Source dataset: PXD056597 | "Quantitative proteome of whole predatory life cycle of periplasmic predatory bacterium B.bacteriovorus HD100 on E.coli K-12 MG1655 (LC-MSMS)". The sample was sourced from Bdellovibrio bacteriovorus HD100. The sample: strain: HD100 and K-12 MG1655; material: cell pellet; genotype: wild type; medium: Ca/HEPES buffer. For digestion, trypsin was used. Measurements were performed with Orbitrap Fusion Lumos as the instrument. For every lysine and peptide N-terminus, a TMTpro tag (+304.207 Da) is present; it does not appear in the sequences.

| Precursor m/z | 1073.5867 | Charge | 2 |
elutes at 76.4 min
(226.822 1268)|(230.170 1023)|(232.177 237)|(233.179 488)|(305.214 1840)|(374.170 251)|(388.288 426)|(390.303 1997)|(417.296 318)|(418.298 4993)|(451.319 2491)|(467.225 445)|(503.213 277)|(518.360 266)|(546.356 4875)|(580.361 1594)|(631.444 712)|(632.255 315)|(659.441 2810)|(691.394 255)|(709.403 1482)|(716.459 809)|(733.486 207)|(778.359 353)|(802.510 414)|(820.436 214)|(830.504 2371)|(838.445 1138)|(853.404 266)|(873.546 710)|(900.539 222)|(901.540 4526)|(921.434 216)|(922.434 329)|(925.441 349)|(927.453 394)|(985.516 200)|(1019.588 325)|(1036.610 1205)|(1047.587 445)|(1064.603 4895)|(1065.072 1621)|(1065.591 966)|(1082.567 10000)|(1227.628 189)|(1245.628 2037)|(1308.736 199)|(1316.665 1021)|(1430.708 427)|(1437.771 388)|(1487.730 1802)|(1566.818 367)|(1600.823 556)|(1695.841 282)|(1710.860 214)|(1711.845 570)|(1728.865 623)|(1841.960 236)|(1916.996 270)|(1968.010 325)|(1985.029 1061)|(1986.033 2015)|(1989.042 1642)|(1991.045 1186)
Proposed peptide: IQIGNAYPFEEEK (high, 99%)
PTMs: only the fixed ones; Calculated mass: 2145.1603 Da; Mass error: -0.7 ppm; Matched intensity: 81%; Bond coverage: 12 of 12; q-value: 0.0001; Protein: Cell shape-determining protein MreB (mreB, Q6MR84); Location: 238-250; Order not fixed by the main ion series: none
Fragment matches: 305.214 -> intact tag, 374.170 -> internal PFE, 390.303 -> a1, 418.298 -> b1, 451.319 -> y1, 503.213 -> internal PFEE, 518.360 -> a2, 546.356 -> b2, 580.361 -> y2, 631.444 -> a3, 632.255 -> internal PFEEE, 659.441 -> b3, 691.394 -> y3-H2O, 709.403 -> y3, 716.459 -> b4, 802.510 -> a5, 820.436 -> y4-H2O, 830.504 -> b5, 838.445 -> y4, 873.546 -> a6, 901.540 -> b6, 985.516 -> y5, 1036.610 -> a7, 1047.587 -> b7-NH3, 1064.603 -> b7, 1065.072 -> prec-NH3^2, 1082.567 -> y6, 1227.628 -> y7-H2O, 1245.628 -> y7, 1316.665 -> y8, 1430.708 -> y9, 1437.771 -> b10, 1487.730 -> y10, 1566.818 -> b11, 1600.823 -> y11, 1695.841 -> b12, 1710.860 -> y12-H2O, 1711.845 -> y12-NH3, 1728.865 -> y12